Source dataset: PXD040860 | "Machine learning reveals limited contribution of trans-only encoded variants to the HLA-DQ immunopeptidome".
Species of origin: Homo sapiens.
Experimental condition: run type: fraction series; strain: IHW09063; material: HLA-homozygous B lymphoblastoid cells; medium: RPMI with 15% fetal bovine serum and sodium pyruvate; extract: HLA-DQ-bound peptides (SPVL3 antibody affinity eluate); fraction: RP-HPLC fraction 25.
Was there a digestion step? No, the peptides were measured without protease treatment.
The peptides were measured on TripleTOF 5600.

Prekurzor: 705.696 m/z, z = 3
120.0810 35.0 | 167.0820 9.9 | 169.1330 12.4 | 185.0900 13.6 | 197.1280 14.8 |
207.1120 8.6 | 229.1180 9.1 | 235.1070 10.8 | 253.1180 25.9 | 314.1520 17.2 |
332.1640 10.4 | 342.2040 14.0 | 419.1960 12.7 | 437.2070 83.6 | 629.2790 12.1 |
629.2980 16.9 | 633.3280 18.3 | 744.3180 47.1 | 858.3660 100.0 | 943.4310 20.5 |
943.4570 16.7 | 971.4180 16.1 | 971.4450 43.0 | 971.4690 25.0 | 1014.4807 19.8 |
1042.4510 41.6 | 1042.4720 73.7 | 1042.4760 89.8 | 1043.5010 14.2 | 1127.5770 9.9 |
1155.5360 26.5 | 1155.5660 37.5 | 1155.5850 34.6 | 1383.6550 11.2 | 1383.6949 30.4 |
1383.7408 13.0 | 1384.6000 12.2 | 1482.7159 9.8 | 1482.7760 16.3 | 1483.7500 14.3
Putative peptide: DIREDDNIAIIDVPVPSFS (confidence 0.99)
Molecular formula: C93H147N23O33
Calculated monoisotopic mass: 2114.0532 Da
Backbone bonds with an ion: 11 of 18
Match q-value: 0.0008
Source protein: Integral membrane protein 2A (ITM2A, O43736)
Residues: 116-134
Species: Homo sapiens
Measured neutral mass: 2114.066 Da
Order taken from the database: D1-I2, R3-D5, I11-D12, P14-V15, P16-S17, F18-S19
Ions assigned:
120.0810 35.0 <F immonium> | 167.0820 9.9 <internal PS-18> | 169.1330 12.4 <internal VP-28> | 185.0900 13.6 <internal PS> | 197.1280 14.8 <internal VP> |
207.1120 8.6 <none> | 229.1180 9.1 <b2> | 235.1070 10.8 <y2-18> | 253.1180 25.9 <y2> | 314.1520 17.2 <internal PSF-18> |
332.1640 10.4 <internal PSF> | 342.2040 14.0 <internal IID> | 419.1960 12.7 <y4-18> | 437.2070 83.6 <y4> | 629.2790 12.1 <none> |
629.2980 16.9 <b5> | 633.3280 18.3 <y6> | 744.3180 47.1 <b6> | 858.3660 100.0 <b7> | 943.4310 20.5 <none> |
943.4570 16.7 <a8> | 971.4180 16.1 <none> | 971.4450 43.0 <b8> | 971.4690 25.0 <none> | 1014.4807 19.8 <a9> |
1042.4510 41.6 <none> | 1042.4720 73.7 <none> | 1042.4760 89.8 <b9> | 1043.5010 14.2 <none> | 1127.5770 9.9 <a10> |
1155.5360 26.5 <none> | 1155.5660 37.5 <b10> | 1155.5850 34.6 <none> | 1383.6550 11.2 <none> | 1383.6949 30.4 <b12> |
1383.7408 13.0 <none> | 1384.6000 12.2 <none> | 1482.7159 9.8 <b13> | 1482.7760 16.3 <none> | 1483.7500 14.3 <none>